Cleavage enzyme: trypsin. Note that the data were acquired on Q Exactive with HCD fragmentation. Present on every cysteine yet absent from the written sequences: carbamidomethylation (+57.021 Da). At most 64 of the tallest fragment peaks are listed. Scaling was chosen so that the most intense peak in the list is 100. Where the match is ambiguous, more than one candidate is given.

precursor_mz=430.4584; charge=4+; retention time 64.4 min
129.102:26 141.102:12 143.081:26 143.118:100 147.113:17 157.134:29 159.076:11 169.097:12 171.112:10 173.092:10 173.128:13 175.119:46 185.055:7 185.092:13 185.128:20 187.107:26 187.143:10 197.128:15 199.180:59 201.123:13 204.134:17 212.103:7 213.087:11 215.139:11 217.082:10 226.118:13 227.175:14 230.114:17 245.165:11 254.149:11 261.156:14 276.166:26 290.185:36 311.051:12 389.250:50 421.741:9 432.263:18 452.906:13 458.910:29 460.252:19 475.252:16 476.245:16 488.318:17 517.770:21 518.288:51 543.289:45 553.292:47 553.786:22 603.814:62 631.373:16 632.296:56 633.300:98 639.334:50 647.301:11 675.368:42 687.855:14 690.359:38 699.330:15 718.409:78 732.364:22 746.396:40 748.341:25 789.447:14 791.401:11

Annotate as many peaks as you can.
ion	m/z
y(1) +R	175.119
y(3) +KE	432.263
y(6) +PFD	791.401
y(8)++ +SR	517.770
y(9)++ +A	553.292
y(10)++ +T	603.814
y(11)++ +A	639.334
y(12)++ +P	687.855
y(12)+++	458.910
b(13)-H2O++	699.330

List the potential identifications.
NDDPATASRPFDKER, 99%

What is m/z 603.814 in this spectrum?
The signal at m/z 603.814 is annotated y(10)++: the last 10 residues (TASRPFDKER), charge 2+.

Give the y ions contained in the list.
y1, y3, y6, y8, y9, y10, y11 and y12.